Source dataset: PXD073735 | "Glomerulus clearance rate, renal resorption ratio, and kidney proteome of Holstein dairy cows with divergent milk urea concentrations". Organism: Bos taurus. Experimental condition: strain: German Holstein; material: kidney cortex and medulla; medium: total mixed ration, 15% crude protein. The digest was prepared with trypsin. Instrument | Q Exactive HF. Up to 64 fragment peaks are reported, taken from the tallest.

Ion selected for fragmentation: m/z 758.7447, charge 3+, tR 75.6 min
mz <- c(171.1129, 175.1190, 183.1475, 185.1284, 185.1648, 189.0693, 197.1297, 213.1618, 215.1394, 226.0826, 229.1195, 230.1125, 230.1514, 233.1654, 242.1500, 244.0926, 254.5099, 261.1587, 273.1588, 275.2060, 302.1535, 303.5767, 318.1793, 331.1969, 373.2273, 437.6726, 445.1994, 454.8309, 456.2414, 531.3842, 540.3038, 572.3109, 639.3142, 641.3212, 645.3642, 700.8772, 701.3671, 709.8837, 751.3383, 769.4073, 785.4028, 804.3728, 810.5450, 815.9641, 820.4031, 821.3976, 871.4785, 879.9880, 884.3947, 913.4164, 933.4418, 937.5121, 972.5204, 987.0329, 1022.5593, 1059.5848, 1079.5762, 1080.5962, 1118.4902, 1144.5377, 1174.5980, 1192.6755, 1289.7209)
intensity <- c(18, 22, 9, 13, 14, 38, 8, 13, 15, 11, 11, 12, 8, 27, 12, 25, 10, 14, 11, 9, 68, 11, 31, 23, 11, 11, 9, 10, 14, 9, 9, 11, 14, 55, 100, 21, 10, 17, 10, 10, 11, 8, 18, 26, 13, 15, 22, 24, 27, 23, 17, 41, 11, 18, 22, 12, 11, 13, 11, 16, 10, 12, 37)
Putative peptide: MGLVDQLVEPLGPGVKPPEE(me)R
Estimated probability: 0.70
Other possibilities: MGLVDQLVEPLGPGVKPPE(me)ER (0.15)
The fragments leave the site open.
Ions assigned for the leading candidate:
171.1129 internal GL
175.1190 y1
185.1648 internal LV-CO
189.0693 b2
213.1618 internal LV
229.1195 internal VE
242.1500 internal QL
244.0926 internal DQ
302.1535 b3
318.1793 y2
540.3038 y10++
641.3212 y5
645.3642 y12++
700.8772 y13-H2O++
701.3671 y13-NH3++
709.8837 y13++
769.4073 y6
815.9641 y15++
871.4785 y16-NH3++
879.9880 y16++
937.5121 y17++
987.0329 y18++
1022.5593 y9
1079.5762 y10
1192.6755 y11
1289.7209 y12